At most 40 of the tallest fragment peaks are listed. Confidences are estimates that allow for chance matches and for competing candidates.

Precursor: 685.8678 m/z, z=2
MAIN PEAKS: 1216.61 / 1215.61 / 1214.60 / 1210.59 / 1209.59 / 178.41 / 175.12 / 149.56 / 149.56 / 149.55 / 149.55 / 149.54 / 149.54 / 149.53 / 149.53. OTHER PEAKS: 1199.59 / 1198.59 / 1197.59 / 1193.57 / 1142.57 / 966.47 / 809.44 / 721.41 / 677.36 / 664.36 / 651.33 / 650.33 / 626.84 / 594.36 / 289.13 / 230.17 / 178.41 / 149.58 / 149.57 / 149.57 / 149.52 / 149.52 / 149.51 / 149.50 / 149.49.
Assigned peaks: y1 (175.12) | y6 (650.33) | b4 (721.41) | y2-NH3 (289.13) | precursor-NH3²⁺ (677.36)
Candidates, best first:
#1 [TMTpro]-TSVESVGTMR, probability 60%
Observed mass: 1369.721 Da

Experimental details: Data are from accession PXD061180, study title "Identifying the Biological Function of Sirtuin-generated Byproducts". The sample analysed here came from Homo sapiens. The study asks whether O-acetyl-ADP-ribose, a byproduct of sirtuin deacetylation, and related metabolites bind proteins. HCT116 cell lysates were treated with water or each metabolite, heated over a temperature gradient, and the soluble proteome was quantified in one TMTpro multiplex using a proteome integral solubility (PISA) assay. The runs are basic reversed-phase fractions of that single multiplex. Experimental condition: strain: HCT116; material: cell lysate; extract: soluble fraction after 48-58 °C heat gradient; multiplexed treatments: water control, O-acetyl-ADP-ribose, ADP-ribose, nicotinamide, NAD, AMP (1 mM each). Digested with trypsin. The fragmentation method was HCD, and the measurements were made on Orbitrap Fusion Lumos.